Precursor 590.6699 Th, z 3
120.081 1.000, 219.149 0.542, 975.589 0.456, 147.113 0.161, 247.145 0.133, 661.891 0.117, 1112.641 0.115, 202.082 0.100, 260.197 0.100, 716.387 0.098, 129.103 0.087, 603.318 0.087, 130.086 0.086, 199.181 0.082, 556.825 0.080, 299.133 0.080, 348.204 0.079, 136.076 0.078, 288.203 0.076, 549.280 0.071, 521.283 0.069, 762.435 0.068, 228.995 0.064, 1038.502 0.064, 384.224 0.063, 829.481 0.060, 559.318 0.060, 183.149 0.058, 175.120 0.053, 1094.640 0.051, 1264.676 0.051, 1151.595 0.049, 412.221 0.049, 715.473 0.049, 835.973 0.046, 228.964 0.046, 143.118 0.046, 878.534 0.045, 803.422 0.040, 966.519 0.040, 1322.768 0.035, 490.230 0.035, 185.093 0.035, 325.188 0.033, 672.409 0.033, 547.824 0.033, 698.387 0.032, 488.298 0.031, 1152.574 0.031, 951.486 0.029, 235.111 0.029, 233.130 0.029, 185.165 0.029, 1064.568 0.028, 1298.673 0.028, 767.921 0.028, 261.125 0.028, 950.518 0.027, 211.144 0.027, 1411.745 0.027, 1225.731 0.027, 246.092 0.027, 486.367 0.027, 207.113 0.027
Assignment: VFSNPLHPYTQLLIK
Est. probability: 0.99
PTMs: none; Calculated mass: 1768.9876 Da; Error: +0.2 ppm; Backbone bonds with an ion: 11 of 14; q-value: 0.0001; Measured neutral mass: 1768.988 Da
Matched peaks: imm. F (120.081); y_1-H2O (129.103); y_1-NH3 (130.086); imm. Y (136.076); y_1 (147.113); int(PL-CO) (183.149); int(SN) (202.082); int(PL) (211.144); a_2 (219.149); int(PY-CO) (233.130); b_2 (247.145); y_2 (260.197); int(PY) (261.125); int(SNP) (299.133); int(NPL) (325.188); int(PLH) (348.204); int(SNPL) (412.221); y_4 (486.367); y_8++ (488.298); int(PYTQ) (490.230); y_9-H2O++ (547.824); y_9++ (556.825); int(PYTQL) (603.318); y_11++ (661.891); y_6 (715.473); y_13++ (762.435); y_14++ (835.973); y_7 (878.534); y_8 (975.589); b_9-NH3 (1038.502); y_9-H2O (1094.640); y_9 (1112.641); y_10 (1225.731); y_11 (1322.768)

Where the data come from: The sample: organism: Metallosphaera javensis; material: whole cells; treatment: none (host monoculture). Digestion of the proteins employed trypsin. How were the spectra acquired? On Orbitrap Exploris 480, using HCD.